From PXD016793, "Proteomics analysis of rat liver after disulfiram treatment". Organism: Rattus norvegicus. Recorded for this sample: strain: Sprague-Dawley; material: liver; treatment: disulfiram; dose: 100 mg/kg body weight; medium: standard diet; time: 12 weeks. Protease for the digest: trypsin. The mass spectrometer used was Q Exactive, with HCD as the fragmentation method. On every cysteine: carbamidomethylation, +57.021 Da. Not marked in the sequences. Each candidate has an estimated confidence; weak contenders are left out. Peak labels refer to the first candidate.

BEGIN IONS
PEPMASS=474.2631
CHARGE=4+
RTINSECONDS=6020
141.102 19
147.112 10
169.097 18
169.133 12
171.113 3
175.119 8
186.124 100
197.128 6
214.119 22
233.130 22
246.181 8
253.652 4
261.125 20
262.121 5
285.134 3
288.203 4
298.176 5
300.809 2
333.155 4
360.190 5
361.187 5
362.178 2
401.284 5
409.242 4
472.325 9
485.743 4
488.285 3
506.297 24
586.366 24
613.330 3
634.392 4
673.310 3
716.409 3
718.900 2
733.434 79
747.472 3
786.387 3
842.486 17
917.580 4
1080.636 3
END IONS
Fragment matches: y1 at 147.11, b2-CH4SO at 197.13, a2 at 233.13, y2 at 246.18, y4++ at 253.65, b2 at 261.13, b3-CH4SO at 298.18, int PYV at 360.19, b3 at 362.18, y3 at 409.24, y4-H2O at 488.29, y4 at 506.30, b6-CH4SO at 613.33, y5 at 634.39, int PAFHYG at 673.31, y6 at 747.47, y8 at 917.58, y9 at 1080.64
Candidate peptides:
- M[+15.9949]LTPAFHYGILKPYVK (confident)
PTMs: oxidation on M1
Formula: C92H140N20O21S
Monoisotopic mass: 1893.0223 Da
Error: +0.5 ppm
Explained intensity: 28%
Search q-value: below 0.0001
Order taken from the database: M1-L2, P4-H7, G9-I10